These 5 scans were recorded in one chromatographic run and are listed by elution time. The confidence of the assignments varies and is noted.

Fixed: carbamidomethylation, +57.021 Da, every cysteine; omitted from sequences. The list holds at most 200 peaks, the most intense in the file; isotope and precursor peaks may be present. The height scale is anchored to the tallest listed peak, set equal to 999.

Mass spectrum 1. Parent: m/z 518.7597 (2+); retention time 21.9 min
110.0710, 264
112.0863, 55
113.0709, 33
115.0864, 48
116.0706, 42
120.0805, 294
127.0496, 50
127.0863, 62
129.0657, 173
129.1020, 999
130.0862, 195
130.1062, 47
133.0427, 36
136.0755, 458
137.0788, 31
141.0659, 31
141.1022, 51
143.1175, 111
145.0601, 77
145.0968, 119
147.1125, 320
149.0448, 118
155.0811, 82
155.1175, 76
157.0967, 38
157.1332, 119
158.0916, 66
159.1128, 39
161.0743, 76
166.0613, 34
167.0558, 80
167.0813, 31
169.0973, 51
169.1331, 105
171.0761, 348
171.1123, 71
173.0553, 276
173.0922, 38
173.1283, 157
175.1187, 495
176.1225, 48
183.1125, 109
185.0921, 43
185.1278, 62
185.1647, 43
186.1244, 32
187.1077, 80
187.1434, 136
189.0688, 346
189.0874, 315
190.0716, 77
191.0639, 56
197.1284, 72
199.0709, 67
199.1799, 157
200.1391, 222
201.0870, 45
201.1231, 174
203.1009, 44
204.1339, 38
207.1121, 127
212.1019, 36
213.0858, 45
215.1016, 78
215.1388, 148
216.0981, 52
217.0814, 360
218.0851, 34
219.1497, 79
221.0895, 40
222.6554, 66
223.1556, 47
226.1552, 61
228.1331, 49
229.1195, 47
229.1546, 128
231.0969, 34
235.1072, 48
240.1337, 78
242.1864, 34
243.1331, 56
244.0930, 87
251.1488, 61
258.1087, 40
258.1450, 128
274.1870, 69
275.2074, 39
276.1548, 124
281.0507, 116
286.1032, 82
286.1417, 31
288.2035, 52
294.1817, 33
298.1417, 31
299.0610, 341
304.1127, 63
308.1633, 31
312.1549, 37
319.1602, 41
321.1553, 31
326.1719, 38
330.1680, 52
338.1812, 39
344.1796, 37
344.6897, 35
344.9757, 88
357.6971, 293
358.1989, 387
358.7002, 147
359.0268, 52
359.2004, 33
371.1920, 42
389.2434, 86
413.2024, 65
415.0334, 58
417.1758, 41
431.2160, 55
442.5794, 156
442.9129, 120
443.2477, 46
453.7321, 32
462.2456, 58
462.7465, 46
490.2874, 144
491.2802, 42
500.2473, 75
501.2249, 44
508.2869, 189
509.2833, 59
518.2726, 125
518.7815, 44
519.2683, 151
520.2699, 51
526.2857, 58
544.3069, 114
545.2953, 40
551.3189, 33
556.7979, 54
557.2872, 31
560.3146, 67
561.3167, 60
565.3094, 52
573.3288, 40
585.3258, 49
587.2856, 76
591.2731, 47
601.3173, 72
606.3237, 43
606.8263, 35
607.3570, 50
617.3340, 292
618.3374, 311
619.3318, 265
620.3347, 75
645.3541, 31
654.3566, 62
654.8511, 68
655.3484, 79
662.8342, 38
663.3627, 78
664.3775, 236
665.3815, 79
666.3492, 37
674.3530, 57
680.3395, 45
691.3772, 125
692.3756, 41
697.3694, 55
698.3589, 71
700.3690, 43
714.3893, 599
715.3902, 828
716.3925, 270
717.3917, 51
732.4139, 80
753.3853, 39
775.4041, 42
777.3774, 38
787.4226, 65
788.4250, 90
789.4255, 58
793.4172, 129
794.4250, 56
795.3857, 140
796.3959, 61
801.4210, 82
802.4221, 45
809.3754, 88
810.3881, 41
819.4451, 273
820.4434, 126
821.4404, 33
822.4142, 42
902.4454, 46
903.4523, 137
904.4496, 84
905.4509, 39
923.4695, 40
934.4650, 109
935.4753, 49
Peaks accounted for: 147.1125 [y1], 276.1548 [y2], 389.2434 [y3], 490.2874 [y4], 619.3318 [y5], 732.4139 [y6], 819.4451 [y7], 934.4650 [y8], 217.0814 [b2], 304.1127 [b3], 129.1020 [y1-H2O], 130.0862 [y1-NH3], 258.1450 [y2-H2O], 601.3173 [y5-H2O], 715.3902 [y6-NH3], 358.1989 [y6-NH3 2+], 199.0709 [b2-H2O], 286.1032 [b3-H2O], 189.0874 [a2], 312.1549 [internal SLE-H2O], 326.1719 [internal LET-H2O], 330.1680 [internal SLE], 344.1796 [internal LET], 431.2160 [internal SLET], 130.1062 [y1-H2O M+1], 218.0851 [b2 M+1], 358.7002 [y6-NH3 2+ M+1], 359.2004 [y6-NH3 2+ M+2], 620.3347 [y5 M+1], 716.3925 [y6-NH3 M+1], 717.3917 [y6-NH3 M+2], 820.4434 [y7 M+1], 821.4404 [y7 M+2], 935.4753 [y8 M+1]
Suggested sequence: TDSLETLEK via the M+1 peak, fairly high
PTMs: none | Monoisotopic mass: 1034.5132 Da | Intensity explained: 29% | Order not shown by the fragments: none

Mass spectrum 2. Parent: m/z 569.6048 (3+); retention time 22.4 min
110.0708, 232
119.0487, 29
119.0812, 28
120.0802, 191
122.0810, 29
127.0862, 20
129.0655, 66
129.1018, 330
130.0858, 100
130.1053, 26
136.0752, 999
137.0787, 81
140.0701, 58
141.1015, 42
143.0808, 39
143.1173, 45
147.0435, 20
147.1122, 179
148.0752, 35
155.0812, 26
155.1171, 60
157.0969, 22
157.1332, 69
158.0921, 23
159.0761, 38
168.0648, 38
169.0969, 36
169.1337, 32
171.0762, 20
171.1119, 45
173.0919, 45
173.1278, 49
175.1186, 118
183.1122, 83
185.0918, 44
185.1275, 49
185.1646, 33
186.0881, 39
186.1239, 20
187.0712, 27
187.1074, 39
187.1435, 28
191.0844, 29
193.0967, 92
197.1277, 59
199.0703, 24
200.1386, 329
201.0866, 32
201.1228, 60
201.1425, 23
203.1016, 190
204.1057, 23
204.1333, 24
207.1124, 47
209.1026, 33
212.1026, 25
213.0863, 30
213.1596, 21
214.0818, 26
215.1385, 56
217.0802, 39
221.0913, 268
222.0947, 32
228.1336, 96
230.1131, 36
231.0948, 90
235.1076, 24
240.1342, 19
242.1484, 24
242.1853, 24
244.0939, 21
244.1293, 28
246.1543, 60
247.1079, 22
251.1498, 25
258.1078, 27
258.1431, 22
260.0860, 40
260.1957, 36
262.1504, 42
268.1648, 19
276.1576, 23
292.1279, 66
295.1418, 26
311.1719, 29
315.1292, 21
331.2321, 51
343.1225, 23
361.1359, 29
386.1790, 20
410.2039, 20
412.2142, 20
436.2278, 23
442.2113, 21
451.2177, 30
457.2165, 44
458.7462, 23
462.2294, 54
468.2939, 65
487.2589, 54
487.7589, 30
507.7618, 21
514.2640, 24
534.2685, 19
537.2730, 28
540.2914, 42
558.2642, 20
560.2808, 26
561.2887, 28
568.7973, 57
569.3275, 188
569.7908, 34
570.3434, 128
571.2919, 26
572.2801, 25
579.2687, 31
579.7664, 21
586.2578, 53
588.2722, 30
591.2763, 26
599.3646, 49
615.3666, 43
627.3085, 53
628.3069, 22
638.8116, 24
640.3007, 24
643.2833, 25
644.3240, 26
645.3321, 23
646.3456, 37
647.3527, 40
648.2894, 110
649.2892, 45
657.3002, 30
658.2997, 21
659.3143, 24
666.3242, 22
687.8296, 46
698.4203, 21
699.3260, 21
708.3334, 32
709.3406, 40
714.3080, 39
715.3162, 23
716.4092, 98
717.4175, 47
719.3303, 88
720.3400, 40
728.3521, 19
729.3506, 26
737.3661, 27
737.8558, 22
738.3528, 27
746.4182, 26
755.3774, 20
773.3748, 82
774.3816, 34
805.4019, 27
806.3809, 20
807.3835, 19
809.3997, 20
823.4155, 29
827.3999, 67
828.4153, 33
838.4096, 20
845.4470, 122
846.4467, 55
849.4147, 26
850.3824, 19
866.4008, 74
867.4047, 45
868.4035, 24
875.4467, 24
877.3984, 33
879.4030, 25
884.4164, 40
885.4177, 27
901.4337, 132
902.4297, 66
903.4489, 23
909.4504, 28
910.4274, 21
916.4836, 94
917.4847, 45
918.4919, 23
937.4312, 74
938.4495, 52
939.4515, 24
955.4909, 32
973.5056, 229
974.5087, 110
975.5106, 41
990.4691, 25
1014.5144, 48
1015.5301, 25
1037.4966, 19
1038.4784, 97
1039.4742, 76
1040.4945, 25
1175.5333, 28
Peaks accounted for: 175.1186 [y1], 246.1543 [y2], 462.2294 [y4], 591.2763 [y5], 648.2894 [y6], 719.3303 [y7], 866.4008 [y8], 937.4312 [y9], 1038.4784 [y10], 1175.5333 [y11], 588.2722 [y11 2+], 737.3661 [y14 2+], 231.0948 [b2], 666.3242 [b6], 838.4096 [b8], 158.0921 [y1-NH3], 579.2687 [y11-H2O 2+], 728.3521 [y14-H2O 2+], 213.0863 [b2-H2O], 203.1016 [a2], 110.0708 [Imm-H], 120.0802 [Imm-F], 204.1057 [a2 M+1], 579.7664 [y11-H2O 2+ M+1], 649.2892 [y6 M+1], 720.3400 [y7 M+1], 867.4047 [y8 M+1], 868.4035 [y8 M+2], 1039.4742 [y10 M+1]
Suggested sequence: TEANLHTAFAGESEAR via the M+3 peak, medium / TEAN(deam)LHTAFAGESEAR via the M+2 peak, very low
A deamidated peptide is hard to tell from a heavier isotope of the unmodified one.

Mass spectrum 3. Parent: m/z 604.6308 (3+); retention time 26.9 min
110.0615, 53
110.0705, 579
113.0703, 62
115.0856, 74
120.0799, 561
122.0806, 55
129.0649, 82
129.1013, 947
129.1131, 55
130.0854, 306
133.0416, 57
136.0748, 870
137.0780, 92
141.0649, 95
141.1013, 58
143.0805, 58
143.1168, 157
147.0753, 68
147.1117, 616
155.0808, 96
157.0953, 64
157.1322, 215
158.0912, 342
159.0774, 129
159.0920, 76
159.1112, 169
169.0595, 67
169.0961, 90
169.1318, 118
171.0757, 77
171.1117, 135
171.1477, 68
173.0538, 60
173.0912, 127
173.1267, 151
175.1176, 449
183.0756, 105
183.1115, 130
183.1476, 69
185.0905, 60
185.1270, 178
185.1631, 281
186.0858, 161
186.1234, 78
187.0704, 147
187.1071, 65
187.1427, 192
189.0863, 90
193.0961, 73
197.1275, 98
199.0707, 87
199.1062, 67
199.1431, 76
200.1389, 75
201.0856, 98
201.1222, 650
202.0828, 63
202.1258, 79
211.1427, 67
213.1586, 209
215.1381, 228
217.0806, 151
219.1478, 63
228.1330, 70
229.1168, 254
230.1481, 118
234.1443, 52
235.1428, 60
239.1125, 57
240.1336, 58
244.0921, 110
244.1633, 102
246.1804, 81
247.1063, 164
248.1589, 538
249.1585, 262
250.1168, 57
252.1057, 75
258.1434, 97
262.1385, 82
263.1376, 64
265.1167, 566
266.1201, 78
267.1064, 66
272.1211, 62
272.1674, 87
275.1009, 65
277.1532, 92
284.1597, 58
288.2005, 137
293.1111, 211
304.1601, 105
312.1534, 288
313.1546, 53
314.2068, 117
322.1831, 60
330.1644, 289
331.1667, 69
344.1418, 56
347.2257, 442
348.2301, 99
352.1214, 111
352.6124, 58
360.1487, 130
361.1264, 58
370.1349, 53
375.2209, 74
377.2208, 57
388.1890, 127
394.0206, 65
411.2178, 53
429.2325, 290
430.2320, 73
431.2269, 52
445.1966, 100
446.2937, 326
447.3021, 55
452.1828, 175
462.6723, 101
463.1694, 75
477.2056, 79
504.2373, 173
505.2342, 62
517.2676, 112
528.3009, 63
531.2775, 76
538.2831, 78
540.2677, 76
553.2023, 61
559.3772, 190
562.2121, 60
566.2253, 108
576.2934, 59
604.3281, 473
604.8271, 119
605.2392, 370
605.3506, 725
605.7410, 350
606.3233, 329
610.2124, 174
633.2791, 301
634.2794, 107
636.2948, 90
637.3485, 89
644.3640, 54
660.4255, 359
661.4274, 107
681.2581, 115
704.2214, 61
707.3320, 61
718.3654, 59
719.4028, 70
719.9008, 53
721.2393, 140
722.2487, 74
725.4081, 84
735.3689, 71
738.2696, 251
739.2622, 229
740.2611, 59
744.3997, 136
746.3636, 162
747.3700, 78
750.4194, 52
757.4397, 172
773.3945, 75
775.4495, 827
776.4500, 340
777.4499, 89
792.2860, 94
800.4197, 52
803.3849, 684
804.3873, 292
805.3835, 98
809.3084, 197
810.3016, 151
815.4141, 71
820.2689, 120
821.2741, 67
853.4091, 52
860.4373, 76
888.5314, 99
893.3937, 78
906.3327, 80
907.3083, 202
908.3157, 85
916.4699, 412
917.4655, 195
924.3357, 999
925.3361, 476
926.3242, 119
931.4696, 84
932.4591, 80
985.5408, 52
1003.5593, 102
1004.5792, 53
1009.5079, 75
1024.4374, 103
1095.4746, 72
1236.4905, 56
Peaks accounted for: 147.1117 [y1], 248.1589 [y2], 347.2257 [y3], 446.2937 [y4], 559.3772 [y5], 660.4255 [y6], 775.4495 [y7], 888.5314 [y8], 1003.5593 [y9], 186.0858 [b2], 452.1828 [b4], 566.2253 [b5], 681.2581 [b6], 738.2696 [b7], 809.3084 [b8], 924.3357 [b9], 462.6723 [b9 2+], 129.1013 [y1-H2O], 130.0854 [y1-NH3], 230.1481 [y2-H2O], 215.1381 [y4-NH3 2+], 757.4397 [y7-H2O], 985.5408 [y9-H2O], 169.0595 [b2-NH3], 275.1009 [b5-NH3 2+], 361.1264 [b7-NH3 2+], 792.2860 [b8-NH3], 906.3327 [b9-H2O], 907.3083 [b9-NH3], 158.0912 [a2], 244.0921 [internal DGA], 312.1534 [internal IDT-H2O], 314.2068 [internal TLV], 330.1644 [internal IDT], 344.1418 [internal DID], 429.2325 [internal DTLV], 110.0705 [Imm-H], 313.1546 [internal IDT-H2O M+1], 331.1667 [internal IDT M+1], 348.2301 [y3 M+1], 430.2320 [internal DTLV M+1], 463.1694 [b9 2+ M+1], 661.4274 [y6 M+1], 776.4500 [y7 M+1], 777.4499 [y7 M+2], 908.3157 [b9-NH3 M+1], 925.3361 [b9 M+1]
Suggested sequence: NAEHNDGADIDTLVVTK, high
PTMs: none | Monoisotopic mass: 1810.8697 Da | Intensity explained: 36% | Order not shown by the fragments: N1-A2, E3-H4

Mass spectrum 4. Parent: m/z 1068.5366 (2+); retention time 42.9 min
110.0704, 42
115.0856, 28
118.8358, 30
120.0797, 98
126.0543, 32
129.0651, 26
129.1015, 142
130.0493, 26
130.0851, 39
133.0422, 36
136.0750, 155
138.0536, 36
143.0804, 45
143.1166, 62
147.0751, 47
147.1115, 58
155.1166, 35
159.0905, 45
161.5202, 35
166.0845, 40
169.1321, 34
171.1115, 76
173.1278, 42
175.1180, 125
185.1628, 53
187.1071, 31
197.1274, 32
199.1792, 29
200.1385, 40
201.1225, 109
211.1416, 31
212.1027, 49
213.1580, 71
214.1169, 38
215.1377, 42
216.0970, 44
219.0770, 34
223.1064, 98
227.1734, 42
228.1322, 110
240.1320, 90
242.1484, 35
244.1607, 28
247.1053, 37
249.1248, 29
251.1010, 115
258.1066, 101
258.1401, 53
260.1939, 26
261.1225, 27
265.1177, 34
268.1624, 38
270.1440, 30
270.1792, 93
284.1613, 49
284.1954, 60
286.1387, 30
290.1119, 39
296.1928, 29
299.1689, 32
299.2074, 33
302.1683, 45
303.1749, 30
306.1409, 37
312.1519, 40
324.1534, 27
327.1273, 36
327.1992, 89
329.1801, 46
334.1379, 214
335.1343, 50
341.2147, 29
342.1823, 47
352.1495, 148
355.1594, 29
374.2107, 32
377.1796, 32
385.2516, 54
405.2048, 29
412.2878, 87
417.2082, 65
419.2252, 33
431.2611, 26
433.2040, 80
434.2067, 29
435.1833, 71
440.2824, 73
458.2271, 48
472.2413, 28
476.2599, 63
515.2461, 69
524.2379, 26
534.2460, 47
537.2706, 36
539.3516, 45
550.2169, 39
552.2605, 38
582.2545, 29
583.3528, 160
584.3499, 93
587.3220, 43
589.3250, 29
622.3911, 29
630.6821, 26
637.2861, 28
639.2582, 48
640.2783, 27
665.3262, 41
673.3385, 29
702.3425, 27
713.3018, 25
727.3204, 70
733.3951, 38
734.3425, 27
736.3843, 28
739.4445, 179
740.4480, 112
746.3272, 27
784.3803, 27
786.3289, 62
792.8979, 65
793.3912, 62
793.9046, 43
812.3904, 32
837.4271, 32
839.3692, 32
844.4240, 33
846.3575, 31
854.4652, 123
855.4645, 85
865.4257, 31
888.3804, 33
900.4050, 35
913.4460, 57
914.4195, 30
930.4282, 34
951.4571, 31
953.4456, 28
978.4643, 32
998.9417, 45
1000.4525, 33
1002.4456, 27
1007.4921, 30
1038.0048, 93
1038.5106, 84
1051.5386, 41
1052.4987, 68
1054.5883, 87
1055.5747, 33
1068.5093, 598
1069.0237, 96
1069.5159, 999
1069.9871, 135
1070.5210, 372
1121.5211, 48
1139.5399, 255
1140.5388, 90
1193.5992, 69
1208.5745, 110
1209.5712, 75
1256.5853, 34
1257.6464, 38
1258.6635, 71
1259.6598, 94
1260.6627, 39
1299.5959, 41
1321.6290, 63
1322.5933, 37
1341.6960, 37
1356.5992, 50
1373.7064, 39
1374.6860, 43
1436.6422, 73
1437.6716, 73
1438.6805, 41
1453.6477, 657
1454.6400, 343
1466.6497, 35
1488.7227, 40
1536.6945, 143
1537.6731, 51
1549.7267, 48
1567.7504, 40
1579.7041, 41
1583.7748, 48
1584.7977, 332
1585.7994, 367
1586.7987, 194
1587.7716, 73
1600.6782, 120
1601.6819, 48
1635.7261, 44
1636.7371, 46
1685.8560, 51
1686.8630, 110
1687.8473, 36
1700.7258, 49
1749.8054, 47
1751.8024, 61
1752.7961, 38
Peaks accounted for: 175.1180 [y1], 385.2516 [y3], 583.3528 [y5], 739.4445 [y7], 854.4652 [y8], 1054.5883 [y10], 1258.6635 [y12], 1373.7064 [y13], 1584.7977 [y15], 792.8979 [y15 2+], 1685.8560 [y16], 251.1010 [b2], 352.1495 [b3], 552.2605 [b5], 1751.8024 [b17], 837.4271 [y8-NH3], 1567.7504 [y15-NH3], 784.3803 [y15-NH3 2+], 334.1379 [b3-H2O], 433.2040 [b4-H2O], 534.2460 [b5-H2O], 746.3272 [b7-NH3], 1436.6422 [b14-H2O], 1536.6945 [b15-NH3], 223.1064 [a2], 324.1534 [a3], 284.1613 [internal TVT-H2O], 286.1387 [internal IN(deam)G], 302.1683 [internal TVT], 327.1273 [internal PND], 120.0797 [Imm-F], 136.0750 [Imm-Y], 434.2067 [b4-H2O M+1], 740.4480 [y7 M+1], 855.4645 [y8 M+1], 1259.6598 [y12 M+1], 1260.6627 [y12 M+2], 1585.7994 [y15 M+1], 1586.7987 [y15 M+2], 1752.7961 [b17 M+1]
Suggested sequence: SYTVTPNDGFSIN(deam)GVPTPLR, high
PTMs: deamidation on N13 | Monoisotopic mass: 2135.0535 Da | Intensity explained: 27% | Order not shown by the fragments: S1-Y2, P6-N7, G9-F10, S11-I12, G14-V15, P16-T17, P18-L19

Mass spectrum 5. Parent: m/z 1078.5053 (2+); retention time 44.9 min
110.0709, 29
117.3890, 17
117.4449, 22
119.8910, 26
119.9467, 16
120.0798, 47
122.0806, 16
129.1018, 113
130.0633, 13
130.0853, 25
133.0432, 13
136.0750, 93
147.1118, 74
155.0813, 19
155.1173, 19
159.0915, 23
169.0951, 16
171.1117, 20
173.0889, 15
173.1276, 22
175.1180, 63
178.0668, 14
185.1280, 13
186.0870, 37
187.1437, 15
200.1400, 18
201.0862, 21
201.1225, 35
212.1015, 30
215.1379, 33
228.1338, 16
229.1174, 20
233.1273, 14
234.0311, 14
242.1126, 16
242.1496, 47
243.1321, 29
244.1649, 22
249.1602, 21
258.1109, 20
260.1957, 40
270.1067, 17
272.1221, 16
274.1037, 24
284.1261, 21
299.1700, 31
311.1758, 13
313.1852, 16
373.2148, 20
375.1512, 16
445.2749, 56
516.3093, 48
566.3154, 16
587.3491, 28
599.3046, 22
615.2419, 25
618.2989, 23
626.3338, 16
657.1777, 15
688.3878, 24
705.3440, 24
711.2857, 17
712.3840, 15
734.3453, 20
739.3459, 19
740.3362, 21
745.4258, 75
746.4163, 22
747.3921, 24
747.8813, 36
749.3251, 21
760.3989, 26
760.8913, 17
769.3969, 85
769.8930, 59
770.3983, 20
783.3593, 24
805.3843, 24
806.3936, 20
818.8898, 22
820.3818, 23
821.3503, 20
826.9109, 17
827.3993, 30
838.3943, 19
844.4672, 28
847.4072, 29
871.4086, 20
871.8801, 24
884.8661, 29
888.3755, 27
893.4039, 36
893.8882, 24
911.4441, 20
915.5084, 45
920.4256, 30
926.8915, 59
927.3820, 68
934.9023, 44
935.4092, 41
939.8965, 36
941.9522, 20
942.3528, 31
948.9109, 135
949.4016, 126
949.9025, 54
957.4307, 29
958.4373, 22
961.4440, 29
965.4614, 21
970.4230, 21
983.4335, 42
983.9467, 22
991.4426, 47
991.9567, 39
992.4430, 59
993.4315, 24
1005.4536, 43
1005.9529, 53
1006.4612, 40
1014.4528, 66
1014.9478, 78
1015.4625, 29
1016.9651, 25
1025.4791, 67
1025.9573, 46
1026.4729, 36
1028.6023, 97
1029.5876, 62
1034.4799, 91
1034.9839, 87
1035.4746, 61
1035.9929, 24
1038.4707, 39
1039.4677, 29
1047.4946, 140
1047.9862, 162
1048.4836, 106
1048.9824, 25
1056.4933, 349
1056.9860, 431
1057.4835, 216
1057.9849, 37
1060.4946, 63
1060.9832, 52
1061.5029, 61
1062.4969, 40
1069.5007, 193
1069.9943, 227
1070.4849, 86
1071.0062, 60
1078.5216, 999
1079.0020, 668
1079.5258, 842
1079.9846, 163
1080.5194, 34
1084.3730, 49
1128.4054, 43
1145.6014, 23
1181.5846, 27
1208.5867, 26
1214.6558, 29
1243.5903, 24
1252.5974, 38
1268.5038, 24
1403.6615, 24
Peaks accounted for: 147.1118 [y1], 260.1957 [y2], 445.2749 [y4], 516.3093 [y5], 587.3491 [y6], 688.3878 [y7], 745.4258 [y8], 915.5084 [y10], 1028.6023 [y11], 1214.6558 [y13], 941.9522 [y19 2+], 274.1037 [b3], 375.1512 [b4], 657.1777 [b6], 942.3528 [b9], 1128.4054 [b11], 129.1018 [y1-H2O], 130.0853 [y1-NH3], 1069.5007 [precursor-H2O 2+], 1069.9943 [precursor-H2O 2+ M+1]
Suggested sequence: SGETEDATIADLAVGTAAGQIK with a calcium ion in place of two protons (+37.947 Da) (unlocalised), fairly high

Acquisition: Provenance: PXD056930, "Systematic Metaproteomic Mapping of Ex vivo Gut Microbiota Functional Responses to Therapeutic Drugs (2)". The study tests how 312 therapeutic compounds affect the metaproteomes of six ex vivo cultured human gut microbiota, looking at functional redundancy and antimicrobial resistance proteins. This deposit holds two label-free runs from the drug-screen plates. Experimental condition: organism: human gut metagenome; material: feces (ex vivo cultured gut microbiota). The peptides come from proteins digested with trypsin. Spectra were recorded on Orbitrap Exploris 480 using HCD fragmentation.